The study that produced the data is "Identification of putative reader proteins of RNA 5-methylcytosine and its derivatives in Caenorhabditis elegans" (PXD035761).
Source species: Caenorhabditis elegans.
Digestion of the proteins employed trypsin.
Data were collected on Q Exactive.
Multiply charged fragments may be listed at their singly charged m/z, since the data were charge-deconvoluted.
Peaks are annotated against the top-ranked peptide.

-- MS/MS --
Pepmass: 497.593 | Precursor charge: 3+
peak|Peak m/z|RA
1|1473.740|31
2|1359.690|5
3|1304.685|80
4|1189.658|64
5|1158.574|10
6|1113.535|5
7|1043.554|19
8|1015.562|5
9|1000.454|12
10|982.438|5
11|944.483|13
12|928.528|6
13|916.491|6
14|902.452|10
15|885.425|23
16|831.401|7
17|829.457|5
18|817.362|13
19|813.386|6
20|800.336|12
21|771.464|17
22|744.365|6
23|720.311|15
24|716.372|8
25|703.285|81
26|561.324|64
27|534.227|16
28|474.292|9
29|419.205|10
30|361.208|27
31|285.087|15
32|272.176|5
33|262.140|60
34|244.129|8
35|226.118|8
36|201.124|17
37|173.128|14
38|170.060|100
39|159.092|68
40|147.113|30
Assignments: 147.113 = y1, 262.140 = y2, 361.208 = y3, 474.292 = y4, 561.324 = y5, 771.464 = y7, 1189.658 = y10, 1304.685 = y11, 720.311 = b5, 817.362 = b6, 244.129 = y2-H2O, 703.285 = b5-NH3, 800.336 = b6-NH3, 1000.454 = b8-NH3, 1113.535 = b9-NH3, 173.128 = internal IS-CO, 201.124 = internal IS, 419.205 = internal DFR, 534.227 = internal DFRD, 159.092 = imm W
Proposed peptide: WDFRDPISLVDK
Reliability: almost certain
PTMs: none | Chemical formula: C69H103N17O20 | Explained intensity: 68% | Bonds covered: 9 of 11 | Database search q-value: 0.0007 | Protein match: Serine/threonine-protein phosphatase Pgam5, mitochondrial (pgam-5, Q09422) | Protein positions: 60-71 | Peptide ends: one end was not made by the enzyme | Residues whose order the peaks leave open: F3-D5